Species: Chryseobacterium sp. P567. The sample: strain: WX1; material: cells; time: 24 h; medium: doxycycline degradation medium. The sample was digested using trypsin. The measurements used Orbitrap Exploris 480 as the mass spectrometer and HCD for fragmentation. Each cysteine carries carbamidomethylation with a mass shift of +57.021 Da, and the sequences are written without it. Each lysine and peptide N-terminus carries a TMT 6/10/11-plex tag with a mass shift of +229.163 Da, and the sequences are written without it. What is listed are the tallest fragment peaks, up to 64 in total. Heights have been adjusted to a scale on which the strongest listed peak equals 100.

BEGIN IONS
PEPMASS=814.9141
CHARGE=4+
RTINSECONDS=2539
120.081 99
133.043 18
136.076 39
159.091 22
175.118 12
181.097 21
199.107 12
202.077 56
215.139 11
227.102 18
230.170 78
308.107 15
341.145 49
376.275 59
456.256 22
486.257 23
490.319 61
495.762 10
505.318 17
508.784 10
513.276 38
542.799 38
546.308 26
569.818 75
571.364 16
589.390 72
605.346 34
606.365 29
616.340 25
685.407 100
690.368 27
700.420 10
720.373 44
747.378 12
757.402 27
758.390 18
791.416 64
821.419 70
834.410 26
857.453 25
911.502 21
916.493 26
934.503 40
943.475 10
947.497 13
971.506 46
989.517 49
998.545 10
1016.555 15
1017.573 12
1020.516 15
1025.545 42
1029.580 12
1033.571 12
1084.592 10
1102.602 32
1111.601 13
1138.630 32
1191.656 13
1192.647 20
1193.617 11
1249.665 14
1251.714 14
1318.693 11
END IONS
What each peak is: 376.275 = y1, 505.318 = y2, 606.365 = y3, 1111.601 = y7, 546.308 = b3, 757.402 = b5, 943.475 = b6, 120.081 = Imm-F, 159.091 = Imm-W, 230.170 = whole tag
Possible identities:
- TTNPNWEAQGLNSENFIMFNLTEK: 0.90
Modified residues: only the fixed ones | Mass error: -0.1 ppm | Explained intensity: 20% | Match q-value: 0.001 | From protein: Phosphoenolpyruvate carboxykinase (ATP) (pckA, A0A1Z3W7W2) | Precursor neutral mass: 3255.627 Da | Residues whose order the peaks leave open: T1-N3, P4-N5, E7-I17, M18-L21